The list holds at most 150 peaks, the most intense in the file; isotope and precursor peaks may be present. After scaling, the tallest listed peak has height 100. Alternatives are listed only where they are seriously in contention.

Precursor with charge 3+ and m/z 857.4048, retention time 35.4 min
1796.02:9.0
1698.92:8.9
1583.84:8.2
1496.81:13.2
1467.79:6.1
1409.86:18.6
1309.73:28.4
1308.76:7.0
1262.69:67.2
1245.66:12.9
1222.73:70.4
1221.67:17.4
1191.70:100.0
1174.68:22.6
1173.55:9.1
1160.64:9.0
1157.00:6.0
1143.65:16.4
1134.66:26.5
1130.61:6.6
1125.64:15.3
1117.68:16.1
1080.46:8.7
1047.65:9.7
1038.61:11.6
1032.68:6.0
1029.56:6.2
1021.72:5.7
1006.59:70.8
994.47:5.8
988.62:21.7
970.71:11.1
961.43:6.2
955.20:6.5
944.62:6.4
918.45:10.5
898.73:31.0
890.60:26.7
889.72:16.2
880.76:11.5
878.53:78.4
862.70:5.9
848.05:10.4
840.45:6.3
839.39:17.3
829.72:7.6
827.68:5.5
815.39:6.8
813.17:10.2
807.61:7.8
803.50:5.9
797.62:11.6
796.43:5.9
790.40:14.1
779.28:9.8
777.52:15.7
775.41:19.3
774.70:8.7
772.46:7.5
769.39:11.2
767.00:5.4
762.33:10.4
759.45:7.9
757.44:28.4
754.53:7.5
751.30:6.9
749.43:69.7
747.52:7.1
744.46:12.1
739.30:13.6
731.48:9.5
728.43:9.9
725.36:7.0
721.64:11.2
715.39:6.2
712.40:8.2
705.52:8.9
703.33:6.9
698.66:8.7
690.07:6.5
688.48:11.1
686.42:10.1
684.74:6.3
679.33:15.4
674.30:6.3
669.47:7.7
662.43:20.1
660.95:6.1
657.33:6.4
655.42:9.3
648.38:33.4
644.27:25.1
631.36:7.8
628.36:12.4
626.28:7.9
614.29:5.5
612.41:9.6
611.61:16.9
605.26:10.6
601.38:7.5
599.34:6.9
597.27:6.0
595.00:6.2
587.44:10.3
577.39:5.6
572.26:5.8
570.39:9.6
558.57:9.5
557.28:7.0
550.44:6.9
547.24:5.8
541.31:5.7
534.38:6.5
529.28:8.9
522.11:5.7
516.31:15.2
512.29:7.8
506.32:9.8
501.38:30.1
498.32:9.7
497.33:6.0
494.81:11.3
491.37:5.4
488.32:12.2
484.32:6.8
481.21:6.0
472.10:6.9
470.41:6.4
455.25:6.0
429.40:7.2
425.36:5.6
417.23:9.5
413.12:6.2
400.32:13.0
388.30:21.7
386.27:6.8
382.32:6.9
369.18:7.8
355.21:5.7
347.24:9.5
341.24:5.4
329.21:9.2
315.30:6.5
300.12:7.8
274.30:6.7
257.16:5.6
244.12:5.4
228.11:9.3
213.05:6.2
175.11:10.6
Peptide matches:
  SSATAEDLPDSSFAGQQETFLNVR (confidence 0.99)
Mods: none; Precursor error: -0.3 ppm; Share of listed intensity explained: 44%; Observed mass: 2569.193 Da; Residues the ladder does not order: S1-T4, A5-E6, V23-R24
Ion assignments: 175.11 = b(2)+ or y(1)+, 228.11 = b(3)-H2O+, 274.30 = y(2)+, 329.21 = b(4)-H2O+, 347.24 = b(4)+, 388.30 = y(3)+, 400.32 = b(5)-H2O+, 484.32 = y(4)-NH3+, 501.38 = y(4)+, 529.28 = b(6)-H2O+, 547.24 = b(6)+, 572.26 = b(12)-H2O++, 644.27 = b(7)-H2O+, 648.38 = y(5)+, 662.43 = b(7)+, 705.52 = y(12)++, 731.48 = y(6)-H2O+, 749.43 = y(6)+, 757.44 = b(8)-H2O+, 775.41 = b(8)+, 878.53 = y(7)+, 898.73 = y(16)++, 955.20 = y(17)++, 988.62 = y(8)-H2O+, 1006.59 = y(8)+, 1134.66 = y(9)+, 1174.68 = y(10)-NH3+, 1191.70 = y(10)+, 1245.66 = y(11)-NH3+, 1262.69 = y(11)+, 1308.76 = b(13)+, 1409.86 = y(12)+, 1496.81 = y(13)+, 1583.84 = y(14)+, 1698.92 = y(15)+, 1796.02 = y(16)+

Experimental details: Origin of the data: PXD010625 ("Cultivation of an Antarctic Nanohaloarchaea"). Cell pellet bead-beaten in RIPA buffer; proteins separated on 3-8% Tris-acetate gel, silver-stained, sliced by size range, reduced, alkylated, trypsin-digested in gel; nanoLC-MS/MS on Orbitrap Fusion Lumos. Protease used: trypsin. Instrument of acquisition: Orbitrap Fusion Lumos. Fragment masses are of low resolution, good to about 0.5 m/z.